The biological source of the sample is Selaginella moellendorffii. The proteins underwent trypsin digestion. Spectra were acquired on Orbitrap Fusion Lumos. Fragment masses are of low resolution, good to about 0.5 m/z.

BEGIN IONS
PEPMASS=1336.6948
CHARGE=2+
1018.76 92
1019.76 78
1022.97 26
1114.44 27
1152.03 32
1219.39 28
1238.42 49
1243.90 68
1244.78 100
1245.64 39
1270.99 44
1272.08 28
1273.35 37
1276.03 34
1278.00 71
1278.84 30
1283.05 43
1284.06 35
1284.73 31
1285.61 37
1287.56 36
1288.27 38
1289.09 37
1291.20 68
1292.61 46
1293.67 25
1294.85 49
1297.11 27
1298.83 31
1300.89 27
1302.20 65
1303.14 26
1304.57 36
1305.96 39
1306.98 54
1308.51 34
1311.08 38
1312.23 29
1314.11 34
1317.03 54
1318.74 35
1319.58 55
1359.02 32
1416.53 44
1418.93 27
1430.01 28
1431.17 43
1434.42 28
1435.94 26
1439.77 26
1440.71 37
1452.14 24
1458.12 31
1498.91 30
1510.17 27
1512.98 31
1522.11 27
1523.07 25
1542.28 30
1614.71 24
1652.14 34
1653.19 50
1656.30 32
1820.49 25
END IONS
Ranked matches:
  VIAEGVQLLVEYDPQPPFDSGSLAK [very likely]
Chemical formula: C122H190N28O39
Monoisotopic mass: 2671.3745 Da
Matched intensity: 4%
Backbone bonds with an ion: 1 of 24
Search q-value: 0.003
Organism: Selaginella moellendorffii
Precursor neutral mass: 2671.375 Da
Marked peaks: 1018.76 = y10